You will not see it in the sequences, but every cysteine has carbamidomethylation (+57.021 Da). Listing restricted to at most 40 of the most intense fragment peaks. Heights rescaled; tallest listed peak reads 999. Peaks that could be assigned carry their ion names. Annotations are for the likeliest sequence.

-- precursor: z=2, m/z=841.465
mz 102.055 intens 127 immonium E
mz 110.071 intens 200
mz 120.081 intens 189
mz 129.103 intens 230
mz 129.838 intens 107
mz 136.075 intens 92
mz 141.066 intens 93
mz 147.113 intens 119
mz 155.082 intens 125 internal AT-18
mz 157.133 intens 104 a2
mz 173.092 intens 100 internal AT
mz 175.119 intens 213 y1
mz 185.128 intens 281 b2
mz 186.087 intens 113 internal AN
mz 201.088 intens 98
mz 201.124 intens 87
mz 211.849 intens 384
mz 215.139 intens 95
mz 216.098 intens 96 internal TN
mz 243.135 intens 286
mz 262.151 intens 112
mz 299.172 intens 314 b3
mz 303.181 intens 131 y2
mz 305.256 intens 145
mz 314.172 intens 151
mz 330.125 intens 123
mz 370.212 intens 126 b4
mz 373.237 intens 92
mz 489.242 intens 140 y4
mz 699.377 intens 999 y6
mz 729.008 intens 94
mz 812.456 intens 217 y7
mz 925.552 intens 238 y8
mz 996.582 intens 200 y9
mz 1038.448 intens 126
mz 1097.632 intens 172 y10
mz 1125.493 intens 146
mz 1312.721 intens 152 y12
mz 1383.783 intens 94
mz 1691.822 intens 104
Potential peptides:
- IANATNTALLPIGEQR	firm, 99%
Matched intensity: 55% | Bonds covered: 11 of 15 | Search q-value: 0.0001

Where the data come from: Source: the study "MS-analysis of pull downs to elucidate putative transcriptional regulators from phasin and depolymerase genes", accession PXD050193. Derived from Cupriavidus necator H16. Enzyme used for proteolysis: trypsin. Acquisition was done on Q Exactive HF. Note that fragments of known charge are reported as if singly charged.